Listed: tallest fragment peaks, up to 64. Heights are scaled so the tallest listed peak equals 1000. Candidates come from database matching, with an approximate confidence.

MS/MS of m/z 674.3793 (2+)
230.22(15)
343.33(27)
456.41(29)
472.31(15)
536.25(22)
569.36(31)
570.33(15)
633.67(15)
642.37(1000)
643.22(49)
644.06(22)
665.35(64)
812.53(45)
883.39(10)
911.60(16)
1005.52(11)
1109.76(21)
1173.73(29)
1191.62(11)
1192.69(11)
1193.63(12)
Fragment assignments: 536.25 = y4; 343.33 = b1; 812.53 = b5; 911.60 = b6; 1173.73 = b8
Putative IDs:
- (tmt)-LNLLEVM(ox)DR (prob. 0.90)
Modifications: a TMT 6/10/11-plex tag on the N-terminus and oxidation on M7 | Theoretical neutral mass: 1346.7431 Da | Precursor error: +0.7 ppm | Share of listed intensity explained: 9% | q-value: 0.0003 | Protein match: Hercynylcysteine sulfoxide lyase (PAPYR_1008, A0ABQ8UU57) | Organism: Paratrimastix pyriformis

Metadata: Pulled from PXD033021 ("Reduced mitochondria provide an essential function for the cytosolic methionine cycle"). Sample origin: Paratrimastix pyriformis. The sample: material: cells; tmt channels: differential centrifugation subcellular fractions (LOPIT). The peptides result from digestion with trypsin. Instrument: Orbitrap Fusion (fragmentation by CID). Fragment m/z values are accurate only to about 0.5.